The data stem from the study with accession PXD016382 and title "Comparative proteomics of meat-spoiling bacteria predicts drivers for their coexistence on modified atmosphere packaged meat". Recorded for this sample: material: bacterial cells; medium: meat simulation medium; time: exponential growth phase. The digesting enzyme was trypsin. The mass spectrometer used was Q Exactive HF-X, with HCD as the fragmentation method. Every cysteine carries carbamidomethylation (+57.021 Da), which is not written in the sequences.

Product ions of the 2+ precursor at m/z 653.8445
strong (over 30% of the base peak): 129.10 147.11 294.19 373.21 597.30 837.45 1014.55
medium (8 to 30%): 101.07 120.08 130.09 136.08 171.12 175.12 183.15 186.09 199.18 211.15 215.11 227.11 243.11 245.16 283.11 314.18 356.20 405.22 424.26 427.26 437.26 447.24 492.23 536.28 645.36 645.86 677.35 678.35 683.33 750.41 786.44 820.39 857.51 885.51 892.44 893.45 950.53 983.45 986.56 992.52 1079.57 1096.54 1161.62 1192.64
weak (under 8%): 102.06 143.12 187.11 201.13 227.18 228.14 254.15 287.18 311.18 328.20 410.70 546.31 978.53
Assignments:
| m/z | ion |
|---|---|
| 175.12 | y1 +R |
| 437.26 | y3 +VY |
| 683.33 | y5 +MD |
| 820.39 | y6 +H |
| 410.70 | y6^2 |
| 983.45 | y7 +Y |
| 492.23 | y7^2 |
| 1096.54 | y8 +L |
| 597.30 | y9^2 +P |
| 211.15 | b2 +LP |
| 183.15 | a2 |
| 136.08 | imm(Y) |
Suggested sequence: LPLYHMDVYR
Estimated confidence: 99%
Modifications: none
Elemental formula: C61H91N15O15S
Calculated monoisotopic mass: 1305.6540 Da
Mass error: +15.7 ppm
Neutral mass: 1305.674 Da
Residues the ladder does not order: M6-D7, V8-Y9
Likely co-fragmented peptide: QRFPIGSVEFK, 2+, precursor 654.37. Ions: y1 147.11, y2 294.19, b7 786.44, b8 885.51, b9 1014.55, b10 1161.62